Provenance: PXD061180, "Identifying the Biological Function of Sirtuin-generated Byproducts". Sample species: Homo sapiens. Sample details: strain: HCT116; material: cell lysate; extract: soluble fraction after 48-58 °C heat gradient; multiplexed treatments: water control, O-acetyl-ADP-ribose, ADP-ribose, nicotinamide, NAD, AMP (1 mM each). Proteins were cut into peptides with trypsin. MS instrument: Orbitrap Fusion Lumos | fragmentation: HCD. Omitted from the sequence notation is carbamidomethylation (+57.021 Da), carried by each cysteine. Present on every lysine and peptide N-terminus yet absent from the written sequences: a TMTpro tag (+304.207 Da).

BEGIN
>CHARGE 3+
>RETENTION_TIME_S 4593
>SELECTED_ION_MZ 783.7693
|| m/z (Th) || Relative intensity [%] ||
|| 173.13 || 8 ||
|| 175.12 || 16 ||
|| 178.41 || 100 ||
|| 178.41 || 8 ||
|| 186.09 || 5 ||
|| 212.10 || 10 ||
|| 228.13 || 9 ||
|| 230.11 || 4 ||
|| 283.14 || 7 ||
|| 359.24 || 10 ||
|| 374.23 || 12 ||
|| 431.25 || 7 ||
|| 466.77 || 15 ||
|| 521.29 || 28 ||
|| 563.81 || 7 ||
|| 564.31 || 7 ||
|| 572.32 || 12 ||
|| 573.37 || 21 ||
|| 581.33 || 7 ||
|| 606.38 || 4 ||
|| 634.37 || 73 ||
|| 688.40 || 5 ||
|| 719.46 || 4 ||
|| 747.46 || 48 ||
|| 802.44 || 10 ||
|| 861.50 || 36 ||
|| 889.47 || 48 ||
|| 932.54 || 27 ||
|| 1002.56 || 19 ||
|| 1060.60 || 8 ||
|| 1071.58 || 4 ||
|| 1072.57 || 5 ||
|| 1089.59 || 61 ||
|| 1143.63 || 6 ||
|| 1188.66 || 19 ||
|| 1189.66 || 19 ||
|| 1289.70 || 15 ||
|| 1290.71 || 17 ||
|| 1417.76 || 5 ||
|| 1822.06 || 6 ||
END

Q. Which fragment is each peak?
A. {"y1 +R": 175.12, "y3 +AI": 359.24, "y5 +TI": 573.37, "y6 +D": 688.40, "y7 +N": 802.44, "y8 +S": 889.47, "y9 +L": 1002.56, "y10 +S": 1089.59, "y11 +V": 1188.66, "y12 +T": 1289.70, "y13 +Q": 1417.76, "b2 +TD": 521.29, "b3 +I": 634.37, "b4 +L": 747.46, "b5 +N": 861.50, "b6 +A": 932.54, "b7 +Q": 1060.60, "y10-H2O": 1071.58, "y10-NH3": 1072.57, "b8-H2O": 1143.63, "a3": 606.38, "a4": 719.46, "int(NA)": 186.09, "int(QT-H2O)": 212.10, "int(LN)": 228.13, "int(QT)": 230.11, "y11+i": 1189.66, "y12+i": 1290.71}

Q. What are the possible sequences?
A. TDILNAQTVSLSNDTIAIR - 99%

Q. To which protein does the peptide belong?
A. Intraflagellar transport protein 80 homolog (IFT80, Q9P2H3), residues 414 to 432.

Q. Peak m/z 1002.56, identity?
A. The ion observed at m/z 1002.56 is y9. It represents the last 9 residues (LSNDTIAIR), charge 1+.

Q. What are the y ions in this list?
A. y1, y3, y5, y6, y7, y8, y9, y10, y11, y12 and y13.

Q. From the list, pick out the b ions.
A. b2, b3, b4, b5, b6 and b7.